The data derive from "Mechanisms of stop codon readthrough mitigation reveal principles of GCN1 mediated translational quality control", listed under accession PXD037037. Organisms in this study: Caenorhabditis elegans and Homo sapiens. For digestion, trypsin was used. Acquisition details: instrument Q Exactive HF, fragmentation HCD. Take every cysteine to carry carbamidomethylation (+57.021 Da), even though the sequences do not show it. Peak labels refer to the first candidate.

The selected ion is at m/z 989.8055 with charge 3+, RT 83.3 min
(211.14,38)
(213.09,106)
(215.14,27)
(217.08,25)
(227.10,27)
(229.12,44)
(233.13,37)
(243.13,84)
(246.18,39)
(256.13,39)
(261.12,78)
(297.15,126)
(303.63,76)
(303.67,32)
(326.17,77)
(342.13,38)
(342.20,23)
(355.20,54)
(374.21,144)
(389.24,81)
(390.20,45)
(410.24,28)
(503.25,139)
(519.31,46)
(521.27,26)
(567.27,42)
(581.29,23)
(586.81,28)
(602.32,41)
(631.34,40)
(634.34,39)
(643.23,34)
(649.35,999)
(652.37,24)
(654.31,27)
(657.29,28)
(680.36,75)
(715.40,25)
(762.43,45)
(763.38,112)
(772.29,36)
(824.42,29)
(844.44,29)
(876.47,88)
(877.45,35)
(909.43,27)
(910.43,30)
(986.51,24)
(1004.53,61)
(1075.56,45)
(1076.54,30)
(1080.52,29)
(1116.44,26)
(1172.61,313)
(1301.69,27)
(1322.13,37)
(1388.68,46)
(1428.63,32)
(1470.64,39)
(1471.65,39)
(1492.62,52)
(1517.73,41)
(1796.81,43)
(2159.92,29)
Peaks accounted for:
246.18 y2
519.31 y5
634.34 y6
763.38 y7
876.47 y8
1004.53 y9
1075.56 y10
1172.61 y11
586.81 y11(2+)
1388.68 y13
1517.73 y14
2159.92 y19
211.14 b2
326.17 b3
581.29 b6
680.36 b7
986.51 y9-H2O
256.13 internal-PSA
297.15 internal-PAQ
342.13 internal-PED
355.20 internal-KPE
410.24 internal-PAQI
567.27 internal-PDPSAV
643.23 internal-PEDWD
654.31 internal-PAQIED
Shortlist:
- IPDPSAVKPEDWDESEPAQIEDSSVVK, 0.99
Modifications: none | Explained intensity: 36% | Protein: Calmegin (CLGN, O14967) | Precursor neutral mass: 2966.395 Da | Residues whose order the peaks leave open: I1-P2, P4-A6, P9-D13, S15-E16, S23-V25, V26-K27